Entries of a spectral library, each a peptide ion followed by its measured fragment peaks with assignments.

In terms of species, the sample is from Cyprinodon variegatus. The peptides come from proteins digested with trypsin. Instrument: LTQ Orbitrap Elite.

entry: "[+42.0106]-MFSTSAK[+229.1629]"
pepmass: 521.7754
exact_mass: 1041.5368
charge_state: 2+
moz: [110.071,116.071,120.081,136.076,143.081,146.063,161.092,171.076,173.150,174.058,175.120,189.087,189.102,207.113,212.104,217.097,230.170,235.108,240.097,248.181,251.248,253.242,255.249,255.261,257.255,257.268,258.109,261.269,300.135,300.190,318.145,321.127,343.706,376.276,390.148,429.089,447.312,516.335,534.345,544.327,599.371,617.383,635.392,649.282,686.402,704.411,722.425,869.486]
intensity: [0.012,0.018,1.000,0.014,0.018,0.094,0.038,0.052,0.012,0.066,0.011,0.025,0.024,0.119,0.021,0.095,0.159,0.031,0.018,0.036,0.213,0.160,0.307,0.144,0.067,0.108,0.012,0.085,0.018,0.027,0.015,0.042,0.018,0.271,0.025,0.037,0.233,0.040,0.298,0.012,0.021,0.020,0.140,0.024,0.097,0.017,0.124,0.015]
ion: [null,null,"F immonium",null,null,"a1","internal ST-CO","internal ST-H2O",null,"b1",null,"internal ST",null,"internal FS-CO",null,"internal FS-H2O","intact tag","internal FS",null,null,null,null,null,null,null,null,null,null,null,null,null,"b2",null,"y1","b3-H2O",null,"y2","y3-H2O","y3",null,null,"y4-H2O","y4",null,null,"y5-H2O","y5","y6"]
Reliability: near certain